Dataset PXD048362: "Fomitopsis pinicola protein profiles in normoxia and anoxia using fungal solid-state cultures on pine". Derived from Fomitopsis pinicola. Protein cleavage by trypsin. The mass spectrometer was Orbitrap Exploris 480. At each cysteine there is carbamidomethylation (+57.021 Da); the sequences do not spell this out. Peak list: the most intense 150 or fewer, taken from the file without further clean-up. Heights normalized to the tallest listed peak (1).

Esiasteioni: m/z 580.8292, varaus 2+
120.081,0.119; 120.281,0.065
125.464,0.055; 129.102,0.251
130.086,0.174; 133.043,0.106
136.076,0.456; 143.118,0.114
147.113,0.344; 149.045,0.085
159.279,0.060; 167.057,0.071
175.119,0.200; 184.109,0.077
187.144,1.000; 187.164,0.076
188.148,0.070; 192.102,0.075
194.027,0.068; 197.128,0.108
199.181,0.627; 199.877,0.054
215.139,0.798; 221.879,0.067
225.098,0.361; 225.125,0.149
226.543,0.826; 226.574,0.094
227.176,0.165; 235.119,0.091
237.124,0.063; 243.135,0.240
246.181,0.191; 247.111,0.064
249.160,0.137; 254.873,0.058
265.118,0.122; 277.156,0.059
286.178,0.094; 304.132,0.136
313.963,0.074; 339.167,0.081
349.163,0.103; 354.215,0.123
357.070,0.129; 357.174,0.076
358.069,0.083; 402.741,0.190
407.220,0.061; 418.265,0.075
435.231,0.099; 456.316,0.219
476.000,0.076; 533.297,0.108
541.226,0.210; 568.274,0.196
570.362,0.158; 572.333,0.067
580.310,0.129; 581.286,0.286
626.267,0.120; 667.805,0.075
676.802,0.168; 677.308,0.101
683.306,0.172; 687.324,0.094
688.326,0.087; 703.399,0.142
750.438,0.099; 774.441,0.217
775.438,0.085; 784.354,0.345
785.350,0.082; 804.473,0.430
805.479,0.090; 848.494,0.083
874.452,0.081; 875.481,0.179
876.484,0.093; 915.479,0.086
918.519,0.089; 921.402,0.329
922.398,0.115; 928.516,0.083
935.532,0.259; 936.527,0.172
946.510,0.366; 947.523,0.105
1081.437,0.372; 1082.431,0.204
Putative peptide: TLATAAVDATVK
Est. probability: 99%
PTMs: none; Molecular formula: C50H89N13O18; Backbone bonds with an ion: 8 of 11; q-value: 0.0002; Stretches of unproven order: T1-L2, A6-V7, A9-T10
Ions assigned:
187.144	a2
215.139	b2
946.510	y10
147.113	y1
129.102	y1-18
774.441	y8
246.181	y2
875.481	y9
130.086	y1-17
703.399	y7
533.297	y5
197.128	b2-18
286.178	b3
876.484	y9 isotope
915.479	b10
775.438	y8 isotope
928.516	y10-18
357.174	AAVD internal
418.265	y4
188.148	a2 isotope